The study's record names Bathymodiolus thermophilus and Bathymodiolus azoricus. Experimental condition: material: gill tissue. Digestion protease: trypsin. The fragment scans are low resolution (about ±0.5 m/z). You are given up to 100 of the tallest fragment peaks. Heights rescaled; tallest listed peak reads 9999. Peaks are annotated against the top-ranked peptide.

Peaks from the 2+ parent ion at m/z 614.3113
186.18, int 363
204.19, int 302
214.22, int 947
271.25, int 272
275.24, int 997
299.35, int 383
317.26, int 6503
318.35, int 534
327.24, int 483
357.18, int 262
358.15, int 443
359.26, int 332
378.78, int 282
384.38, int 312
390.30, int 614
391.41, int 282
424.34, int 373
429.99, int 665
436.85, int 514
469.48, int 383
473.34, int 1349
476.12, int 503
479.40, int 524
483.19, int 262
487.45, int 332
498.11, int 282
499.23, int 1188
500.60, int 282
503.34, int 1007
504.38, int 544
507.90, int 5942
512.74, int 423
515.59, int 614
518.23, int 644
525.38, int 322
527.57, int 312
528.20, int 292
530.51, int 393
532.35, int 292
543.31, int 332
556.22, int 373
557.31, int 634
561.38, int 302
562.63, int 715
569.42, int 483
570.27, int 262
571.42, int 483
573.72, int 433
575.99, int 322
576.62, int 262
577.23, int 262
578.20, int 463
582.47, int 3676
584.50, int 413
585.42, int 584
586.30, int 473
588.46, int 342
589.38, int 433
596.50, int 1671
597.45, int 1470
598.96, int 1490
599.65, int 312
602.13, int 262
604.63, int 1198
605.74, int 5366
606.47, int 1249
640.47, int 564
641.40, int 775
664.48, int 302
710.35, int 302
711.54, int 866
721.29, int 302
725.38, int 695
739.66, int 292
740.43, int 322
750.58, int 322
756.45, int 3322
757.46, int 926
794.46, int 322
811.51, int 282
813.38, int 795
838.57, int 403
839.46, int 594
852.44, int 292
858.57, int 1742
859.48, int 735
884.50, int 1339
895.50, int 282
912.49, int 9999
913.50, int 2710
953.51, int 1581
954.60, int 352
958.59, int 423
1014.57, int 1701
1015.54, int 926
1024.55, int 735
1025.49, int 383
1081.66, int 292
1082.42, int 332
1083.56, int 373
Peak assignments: 507.90 [y10^2]; 605.74 [parent-18^2]; 858.57 [y8]; 1014.57 [y10]; 953.51 [b9]; 499.23 [b5-18]; 503.34 [y5]; 275.24 [y3]; 214.22 [b2]; 1015.54 [y10 isotope]; 711.54 [y7]; 859.48 [y8 isotope]; 1024.55 [b10]; 725.38 [b7]; 390.30 [y4]; 640.47 [y6]; 838.57 [b8]; 1025.49 [b10 isotope]; 954.60 [b9 isotope]; 204.19 [y2]; 1081.66 [b11]; 271.25 [b3]
Suggested sequence: NVGVM[Oxidation]AHIDAGK (firm)
PTMs: oxidation on M5
Elemental formula: C51H86N16O17S
Calculated monoisotopic mass: 1226.6078 Da
Error: +0.2 ppm
Cleavages seen: 10 of 11
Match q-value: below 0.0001
Neutral mass: 1226.608 Da
Residues whose order the peaks leave open: N1-V2